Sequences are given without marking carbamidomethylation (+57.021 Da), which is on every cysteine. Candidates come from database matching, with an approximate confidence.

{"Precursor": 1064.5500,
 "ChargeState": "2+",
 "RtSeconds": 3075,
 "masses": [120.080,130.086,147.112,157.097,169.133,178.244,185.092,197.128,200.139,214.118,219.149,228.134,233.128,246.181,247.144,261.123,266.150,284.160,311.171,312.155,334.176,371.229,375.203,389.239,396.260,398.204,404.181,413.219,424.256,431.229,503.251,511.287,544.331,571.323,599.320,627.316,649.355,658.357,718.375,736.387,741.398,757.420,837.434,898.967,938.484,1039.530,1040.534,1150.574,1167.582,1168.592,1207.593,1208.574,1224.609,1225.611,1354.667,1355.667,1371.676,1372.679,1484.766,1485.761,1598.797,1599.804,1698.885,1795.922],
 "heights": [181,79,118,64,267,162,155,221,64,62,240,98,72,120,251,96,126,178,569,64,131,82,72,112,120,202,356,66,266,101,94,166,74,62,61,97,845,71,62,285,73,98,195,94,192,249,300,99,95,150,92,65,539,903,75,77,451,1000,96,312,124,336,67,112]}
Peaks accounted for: y1 (147.112), y2 (246.181), y3 (389.239), y5 (649.355), y6 (736.387), y7 (837.434), y8 (938.484), y9 (1039.530), y10 (1167.582), y11 (1224.609), y12 (1371.676), y13 (1484.766), y14 (1598.797), b2 (247.144), b3 (334.176), b4 (431.229), b7 (757.420), y1-NH3 (130.086), y3-H2O (371.229), y6-H2O (718.375), y11-NH3 (1207.593), b4-H2O (413.219), b6-NH3 (627.316), a2 (219.149), SP-CO internal (157.097), PV-CO internal (169.133), SP internal (185.092), PV internal (197.128), NL-CO internal (200.139), VN internal (214.118), NL internal (228.134), PY-CO internal (233.128), PY internal (261.123), SPV-H2O internal (266.150), SPV internal (284.160), PVN internal (311.171), NLF internal (375.203), SPVN internal (398.204), PYE(+14.02) internal (404.181), PVNL internal (424.256), PYE(+14.02)V internal (503.251), PVNLF internal (571.323), F immonium (120.080), y9 M+1 (1040.534)
Top candidate: VFSPVNLFGQTTTSPYE(+14.02)VK
Posterior probability: 90%
Alternative assignments: none in contention
Modified residues: methylation on E17
Precursor error: -1.6 ppm
Matched intensity: 67%
Order not shown by the fragments: V1-F2, P15-Y16

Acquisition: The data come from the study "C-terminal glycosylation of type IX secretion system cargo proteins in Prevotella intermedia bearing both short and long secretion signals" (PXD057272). Species: Prevotella intermedia ATCC 25611 = DSM 20706. The sample: strain: ATCC 25611; medium: brain-heart infusion and tryptic soy broth with hemin, vitamin K and cysteine; time: 24 h growth. The peptides come from proteins digested with trypsin. Instrument: Orbitrap Fusion Lumos, HCD.